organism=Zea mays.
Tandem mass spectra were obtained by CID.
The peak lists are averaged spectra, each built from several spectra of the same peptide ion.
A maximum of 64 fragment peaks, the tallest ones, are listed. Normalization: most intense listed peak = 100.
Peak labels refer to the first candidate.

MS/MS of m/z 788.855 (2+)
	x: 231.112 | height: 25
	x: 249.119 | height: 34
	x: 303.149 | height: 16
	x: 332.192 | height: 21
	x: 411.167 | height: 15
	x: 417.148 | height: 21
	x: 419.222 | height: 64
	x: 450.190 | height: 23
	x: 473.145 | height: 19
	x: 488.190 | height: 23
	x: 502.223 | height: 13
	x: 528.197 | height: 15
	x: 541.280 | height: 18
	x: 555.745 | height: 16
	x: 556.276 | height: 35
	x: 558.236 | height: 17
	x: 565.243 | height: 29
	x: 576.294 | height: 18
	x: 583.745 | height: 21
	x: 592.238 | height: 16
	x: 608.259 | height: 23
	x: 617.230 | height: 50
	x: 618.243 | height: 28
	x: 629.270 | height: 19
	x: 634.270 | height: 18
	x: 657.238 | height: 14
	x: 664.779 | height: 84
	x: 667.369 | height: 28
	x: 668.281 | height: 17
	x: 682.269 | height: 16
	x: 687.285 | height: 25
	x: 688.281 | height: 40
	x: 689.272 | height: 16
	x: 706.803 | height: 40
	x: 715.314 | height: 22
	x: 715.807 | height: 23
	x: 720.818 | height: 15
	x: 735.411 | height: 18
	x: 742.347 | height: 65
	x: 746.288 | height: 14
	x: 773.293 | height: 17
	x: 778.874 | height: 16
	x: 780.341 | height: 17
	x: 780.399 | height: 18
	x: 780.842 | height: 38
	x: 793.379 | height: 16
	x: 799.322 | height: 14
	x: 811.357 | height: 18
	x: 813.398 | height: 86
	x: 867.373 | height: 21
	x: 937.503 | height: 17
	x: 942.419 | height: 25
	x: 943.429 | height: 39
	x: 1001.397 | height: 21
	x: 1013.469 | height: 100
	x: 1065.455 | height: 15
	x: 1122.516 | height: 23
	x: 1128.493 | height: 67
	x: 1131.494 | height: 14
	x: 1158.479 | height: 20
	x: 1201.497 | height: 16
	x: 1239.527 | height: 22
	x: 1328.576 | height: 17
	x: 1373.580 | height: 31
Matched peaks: {"332.192": "y3+", "419.222": "y4+", "556.276": "y5+", "742.347": "y6+", "813.398": "y7+", "942.419": "y8+", "1013.469": "y9+", "1128.493": "y10+", "629.270": "y11++", "1328.576": "y12+", "664.779": "y12++", "715.314": "y13++", "249.119": "b2+", "1158.479": "b10+", "1373.580": "b12+", "687.285": "b12++", "715.807": "b13++", "555.745": "y10-H2O++", "1239.527": "y11-H2O+", "231.112": "b2-H2O+", "746.288": "b7-H2O+", "706.803": "b13-H2O++", "780.341": "precursor-NH3++", "411.167": "int(WHS)"}
ID: FTAEDAEAWHSQGK
Reliability: 0.99
Modified residues: none; Molecular formula: C69H97N19O24; Monoisotopic mass: 1575.6954 Da; Bond coverage: 13 of 13; Protein: Pyruvate, phosphate dikinase 1, chloroplastic (PPDK1, P11155)